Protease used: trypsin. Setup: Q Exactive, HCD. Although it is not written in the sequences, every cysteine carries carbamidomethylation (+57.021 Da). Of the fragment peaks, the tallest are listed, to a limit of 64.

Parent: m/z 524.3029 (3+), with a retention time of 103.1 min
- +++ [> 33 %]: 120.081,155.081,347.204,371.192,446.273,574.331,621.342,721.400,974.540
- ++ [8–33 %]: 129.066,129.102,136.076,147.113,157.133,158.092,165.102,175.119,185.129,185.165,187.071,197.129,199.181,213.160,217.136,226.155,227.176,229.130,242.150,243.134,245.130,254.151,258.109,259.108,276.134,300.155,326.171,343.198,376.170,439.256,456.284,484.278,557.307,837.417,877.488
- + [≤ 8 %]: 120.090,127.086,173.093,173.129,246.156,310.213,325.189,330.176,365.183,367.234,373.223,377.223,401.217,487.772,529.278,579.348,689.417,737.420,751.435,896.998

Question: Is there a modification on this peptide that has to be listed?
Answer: Negative.

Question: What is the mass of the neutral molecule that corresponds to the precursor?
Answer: In daltons, 1569.887, from (m/z − 1.00728) × 3.

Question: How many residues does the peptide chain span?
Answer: 15 residues in total.

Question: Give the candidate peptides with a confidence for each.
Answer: IAGELLPGVFQVTAR - high

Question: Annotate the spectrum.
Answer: 120.081: imm F; 127.086: PG-CO internal; 129.066: AG internal; 155.081: PG internal; 157.133: a2+; 158.092: y1-NH3+; 165.102: y3-H2O++; 173.093: TA internal; 175.119: y1+; 185.129: b2+; 187.071: GE internal; 199.181: LL-CO internal; 227.176: LL internal; 229.130: y2-NH3+; 242.150: b3+; 243.134: EL internal; 246.156: y2+; 254.151: PGV internal; 258.109: AGE internal; 276.134: FQ internal; 300.155: GEL internal; 330.176: y3-NH3+; 343.198: a4+; 347.204: y3+; 367.234: LPGV internal; 371.192: b4+; 401.217: PGVF internal; 446.273: y4+; 456.284: a5+; 484.278: b5+; 487.772: y9++; 529.278: PGVFQ internal; 557.307: y5-NH3+; 574.331: y5+; 579.348: b6-H2O+; 721.400: y6+; 751.435: b8+; 877.488: y8+; 974.540: y9+

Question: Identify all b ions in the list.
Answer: b2, b3, b4, b5 and b8.